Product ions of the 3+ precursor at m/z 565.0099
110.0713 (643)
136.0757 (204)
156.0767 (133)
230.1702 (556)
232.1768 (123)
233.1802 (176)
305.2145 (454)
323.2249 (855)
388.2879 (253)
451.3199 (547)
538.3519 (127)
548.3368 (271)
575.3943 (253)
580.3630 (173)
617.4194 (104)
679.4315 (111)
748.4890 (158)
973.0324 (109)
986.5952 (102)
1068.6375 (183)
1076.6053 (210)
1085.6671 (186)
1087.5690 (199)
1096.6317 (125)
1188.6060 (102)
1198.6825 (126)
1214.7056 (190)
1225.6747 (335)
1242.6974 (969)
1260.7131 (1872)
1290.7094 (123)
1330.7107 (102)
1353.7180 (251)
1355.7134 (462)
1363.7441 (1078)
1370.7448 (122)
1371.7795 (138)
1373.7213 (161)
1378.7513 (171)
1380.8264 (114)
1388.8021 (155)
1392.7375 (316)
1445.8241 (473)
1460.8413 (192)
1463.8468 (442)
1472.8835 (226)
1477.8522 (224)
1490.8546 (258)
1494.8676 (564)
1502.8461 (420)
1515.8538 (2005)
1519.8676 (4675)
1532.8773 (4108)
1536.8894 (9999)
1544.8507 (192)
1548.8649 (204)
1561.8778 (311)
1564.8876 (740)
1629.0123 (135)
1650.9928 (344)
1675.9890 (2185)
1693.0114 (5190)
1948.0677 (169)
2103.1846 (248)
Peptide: (+304.21)-RRPGGWVEK(+304.21) (confidence 0.90)
Molecular formula: C64[13C]14H127N19[15N]4O18
Theoretical neutral mass: 1692.0081 Da
Matched intensity: 18%
Backbone bonds with an ion: 4 of 8
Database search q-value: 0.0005
Protein: Sodium/potassium-transporting ATPase subunit alpha-1 (Atp1a1, P06685)
Residues: 1011-1019
Organism: Rattus norvegicus
Measured neutral mass: 1692.008 Da
Assigned peaks:
y1: 451.3199
y2: 580.3630
y3: 679.4315
y7: 1076.6053
b2: 617.4194
b8: 1242.6974
y8-H2O: 1214.7056
b7-NH3: 1096.6317
b8-NH3: 1225.6747
parent: 1693.0114
cleaved tag: 305.2145

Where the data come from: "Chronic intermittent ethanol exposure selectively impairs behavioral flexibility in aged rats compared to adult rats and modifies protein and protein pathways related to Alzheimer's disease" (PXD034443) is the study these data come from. organism=Rattus norvegicus. Sample details: material: hippocampus; time: young adult (8 weeks old at start); tmt mix: ethanol gavage and water gavage rats; fraction: 13. Enzymatic digestion was performed using trypsin. Spectra were acquired on Q Exactive HF.